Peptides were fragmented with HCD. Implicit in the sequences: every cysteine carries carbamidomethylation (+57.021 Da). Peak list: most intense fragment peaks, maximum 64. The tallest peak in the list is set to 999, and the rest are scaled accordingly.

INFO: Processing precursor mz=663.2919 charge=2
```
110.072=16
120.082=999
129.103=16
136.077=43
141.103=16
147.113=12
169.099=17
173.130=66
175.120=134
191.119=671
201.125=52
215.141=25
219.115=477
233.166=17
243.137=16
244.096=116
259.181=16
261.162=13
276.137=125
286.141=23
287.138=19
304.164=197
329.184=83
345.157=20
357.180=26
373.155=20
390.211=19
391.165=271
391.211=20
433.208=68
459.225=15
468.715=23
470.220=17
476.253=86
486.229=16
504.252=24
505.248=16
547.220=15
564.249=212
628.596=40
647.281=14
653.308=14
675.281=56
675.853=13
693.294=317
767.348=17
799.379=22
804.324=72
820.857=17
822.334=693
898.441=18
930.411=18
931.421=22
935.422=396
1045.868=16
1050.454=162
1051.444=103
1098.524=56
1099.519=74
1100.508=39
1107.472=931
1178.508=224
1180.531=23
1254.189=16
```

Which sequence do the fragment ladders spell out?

The precursor at m/z 663.2919 with charge 2+ has a neutral mass of 1324.569 Da.

y ladder (C-terminus first), start = water + proton (19.018):
y1 175.120: +156.102 = R
y2 304.164: +129.044 = E
y3 433.208: +129.044 = E
y4 564.249: +131.041 = M
y5 693.294: +129.045 = E
y6 822.334: +129.040 = E
y7 935.422: +113.088 = L/I
y8 1050.454: +115.032 = D
y9 1107.472: +57.018 = G
y10 1178.508: +71.036 = A
Taking the last y ion from MH+ leaves 147.07 = F

With a proton (1.007) as the starting point, the b ladder from the N-terminus reads:
b2 219.115: +218.108 = a gap consistent with A + F
b3 276.137: +57.022 = G
b4 391.165: +115.028 = D
b5 504.252: +113.087 = L/I

Record: peptide FAGDIEEMEER, matched; mass 1324.561 Da, calculated. Note that the steps do not separate L from I.

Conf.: confident
Peaks accounted for: immonium F at 120.082 | y1 at 175.120 | a2 at 191.119 | IE-CO internal at 215.141 | b2 at 219.115 | IE internal at 243.137 | AGD internal at 244.096 | b3 at 276.137 | GDI internal at 286.141 | y2-NH3 at 287.138 | y2 at 304.164 | AGDI internal at 357.180 | b4-H2O at 373.155 | b4 at 391.165 | y3 at 433.208 | a5 at 476.253 | b5 at 504.252 | y4-NH3 at 547.220 | y4 at 564.249 | y5-H2O at 675.281 | y5 at 693.294 | y6-H2O at 804.324 | y6 at 822.334 | y7 at 935.422 | y8 at 1050.454 | y9 at 1107.472 | y10 at 1178.508